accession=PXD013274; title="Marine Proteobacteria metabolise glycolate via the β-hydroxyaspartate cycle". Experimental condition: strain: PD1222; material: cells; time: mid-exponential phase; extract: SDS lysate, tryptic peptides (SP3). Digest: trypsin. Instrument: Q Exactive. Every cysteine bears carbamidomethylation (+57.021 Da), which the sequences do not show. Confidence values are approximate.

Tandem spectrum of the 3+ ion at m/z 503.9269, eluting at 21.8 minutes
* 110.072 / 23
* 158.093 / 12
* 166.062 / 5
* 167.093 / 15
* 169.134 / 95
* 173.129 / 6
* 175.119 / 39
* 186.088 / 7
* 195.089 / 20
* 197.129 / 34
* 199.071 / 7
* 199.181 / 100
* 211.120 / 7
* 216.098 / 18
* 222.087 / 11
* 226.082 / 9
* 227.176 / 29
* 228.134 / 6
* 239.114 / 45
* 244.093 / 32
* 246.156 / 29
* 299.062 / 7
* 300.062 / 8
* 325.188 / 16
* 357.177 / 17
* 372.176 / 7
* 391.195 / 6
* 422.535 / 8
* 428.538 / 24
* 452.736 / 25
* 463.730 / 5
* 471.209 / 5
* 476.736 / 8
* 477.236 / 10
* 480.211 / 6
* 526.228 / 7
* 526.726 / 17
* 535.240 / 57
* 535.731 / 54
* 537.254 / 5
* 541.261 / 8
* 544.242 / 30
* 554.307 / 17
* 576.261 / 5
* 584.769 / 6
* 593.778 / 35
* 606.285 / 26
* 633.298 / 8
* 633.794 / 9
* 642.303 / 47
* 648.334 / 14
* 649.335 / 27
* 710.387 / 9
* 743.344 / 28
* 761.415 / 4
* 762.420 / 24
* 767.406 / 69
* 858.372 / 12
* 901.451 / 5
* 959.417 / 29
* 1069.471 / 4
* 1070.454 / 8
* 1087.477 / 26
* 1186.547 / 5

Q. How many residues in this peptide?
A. Peptide length = 13 residues.

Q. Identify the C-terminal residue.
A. R = arginine.

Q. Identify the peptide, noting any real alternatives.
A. ILPVQTDHTNSER (confidence 99%)

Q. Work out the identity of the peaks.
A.
y1: 175.12
y3: 391.20
y5: 606.29
y6: 743.34
y6 2+: 372.18
y7: 858.37
y8: 959.42
y8 2+: 480.21
y9: 1087.48
y9 2+: 544.24
y10: 1186.55
y10 2+: 593.78
y11 2+: 642.30
y11 3+: 428.54
b2: 227.18
y1-NH3: 158.09
y8-H2O 2+: 471.21
y9-H2O: 1069.47
y9-NH3: 1070.45
y9-H2O 2+: 535.24
y9-NH3 2+: 535.73
y10-H2O 2+: 584.77
y11-H2O 2+: 633.30
y11-NH3 2+: 633.79
a2: 199.18
int(PV-CO): 169.13
int(PV): 197.13
int(HT-CO): 211.12
int(TN): 216.10
int(VQ): 228.13
int(HT): 239.11
int(PVQ): 325.19
int(PVQTD): 541.26
immonium H: 110.07